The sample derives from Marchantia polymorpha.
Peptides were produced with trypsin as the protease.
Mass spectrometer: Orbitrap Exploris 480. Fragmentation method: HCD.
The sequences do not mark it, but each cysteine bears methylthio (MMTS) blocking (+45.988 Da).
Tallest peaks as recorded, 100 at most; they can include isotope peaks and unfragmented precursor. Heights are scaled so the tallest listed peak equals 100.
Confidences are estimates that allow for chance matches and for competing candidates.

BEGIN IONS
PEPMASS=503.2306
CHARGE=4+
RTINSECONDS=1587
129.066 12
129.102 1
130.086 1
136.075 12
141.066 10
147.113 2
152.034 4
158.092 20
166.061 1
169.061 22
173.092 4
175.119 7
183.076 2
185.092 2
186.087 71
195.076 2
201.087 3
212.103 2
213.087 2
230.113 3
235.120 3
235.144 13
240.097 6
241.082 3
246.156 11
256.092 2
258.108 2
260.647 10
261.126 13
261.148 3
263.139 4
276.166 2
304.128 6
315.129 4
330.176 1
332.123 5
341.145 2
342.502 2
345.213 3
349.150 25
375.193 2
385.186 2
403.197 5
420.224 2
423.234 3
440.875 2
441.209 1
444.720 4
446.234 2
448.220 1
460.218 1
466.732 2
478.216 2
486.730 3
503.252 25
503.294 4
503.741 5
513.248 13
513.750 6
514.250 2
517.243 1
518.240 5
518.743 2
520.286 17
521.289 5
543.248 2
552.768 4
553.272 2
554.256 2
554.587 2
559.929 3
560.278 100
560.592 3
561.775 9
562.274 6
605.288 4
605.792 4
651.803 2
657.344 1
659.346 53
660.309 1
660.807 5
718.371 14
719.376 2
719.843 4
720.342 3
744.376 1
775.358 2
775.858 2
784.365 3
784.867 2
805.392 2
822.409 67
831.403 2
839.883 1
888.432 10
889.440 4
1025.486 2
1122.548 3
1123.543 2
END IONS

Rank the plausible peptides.
NAEQETQSPHGSSHPFTR - 99%

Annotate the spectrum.
- 175.119: y1
- 276.166: y2
- 423.234: y3
- 520.286: y4
- 260.647: y4(2+)
- 657.344: y5
- 744.376: y6
- 831.403: y7
- 888.432: y8
- 444.720: y8(2+)
- 1025.486: y9
- 513.248: y9(2+)
- 342.502: y9(3+)
- 1122.548: y10
- 561.775: y10(2+)
- 605.288: y11(2+)
- 719.843: y13(2+)
- 784.365: y14(2+)
- 186.087: b2
- 315.129: b3
- 552.768: y10-H2O(2+)
- 660.309: y12-H2O(2+)
- 660.807: y12-NH3(2+)
- 775.358: y14-H2O(2+)
- 839.883: y15-NH3(2+)
- 169.061: b2-NH3
- 158.092: a2
- 261.148: y4(2+)+i
- 513.750: y9(2+)+i
- 514.250: y9(2+)+2i
- 521.289: y4+i
- 553.272: y10-H2O(2+)+i
- 562.274: y10(2+)+i
- 605.792: y11(2+)+i
- 720.342: y13(2+)+i
- 775.858: y14-H2O(2+)+i
- 784.867: y14(2+)+i
- 889.440: y8+i
- 1123.543: y10+i

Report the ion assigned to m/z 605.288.
The ion y11(2+) accounts for m/z 605.288: the last 11 residues (SPHGSSHPFTR), charge 2+.